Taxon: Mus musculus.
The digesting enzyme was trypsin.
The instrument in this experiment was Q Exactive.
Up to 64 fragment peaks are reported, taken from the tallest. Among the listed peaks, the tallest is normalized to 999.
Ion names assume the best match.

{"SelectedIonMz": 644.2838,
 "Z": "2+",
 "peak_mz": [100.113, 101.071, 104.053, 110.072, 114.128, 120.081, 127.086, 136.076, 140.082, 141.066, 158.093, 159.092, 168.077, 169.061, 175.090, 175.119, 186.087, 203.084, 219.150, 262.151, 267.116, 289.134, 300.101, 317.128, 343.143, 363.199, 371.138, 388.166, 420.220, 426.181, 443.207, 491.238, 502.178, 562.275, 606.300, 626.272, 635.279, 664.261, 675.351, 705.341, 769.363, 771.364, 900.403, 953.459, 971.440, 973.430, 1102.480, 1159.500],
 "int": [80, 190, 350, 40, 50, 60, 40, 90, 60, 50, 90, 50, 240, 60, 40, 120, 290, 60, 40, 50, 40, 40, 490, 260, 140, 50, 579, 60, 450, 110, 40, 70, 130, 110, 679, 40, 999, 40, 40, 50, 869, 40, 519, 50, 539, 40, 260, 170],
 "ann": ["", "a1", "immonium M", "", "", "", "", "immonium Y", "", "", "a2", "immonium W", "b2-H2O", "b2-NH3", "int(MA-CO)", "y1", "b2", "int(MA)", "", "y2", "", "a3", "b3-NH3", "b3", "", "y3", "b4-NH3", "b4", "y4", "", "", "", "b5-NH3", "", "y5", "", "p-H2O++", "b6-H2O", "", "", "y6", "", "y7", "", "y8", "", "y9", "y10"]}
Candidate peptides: {"QGMAMYWGTSR": "high, 99%"}
Formula: C55H82N16O16S2; Calculated monoisotopic mass: 1286.5536 Da; Precursor mass error: -0.4 ppm; Matched intensity: 87%; Backbone bonds with an ion: 10 of 10; Neutral mass: 1286.553 Da; Specificity: one end was not made by the enzyme; Order taken from the database: none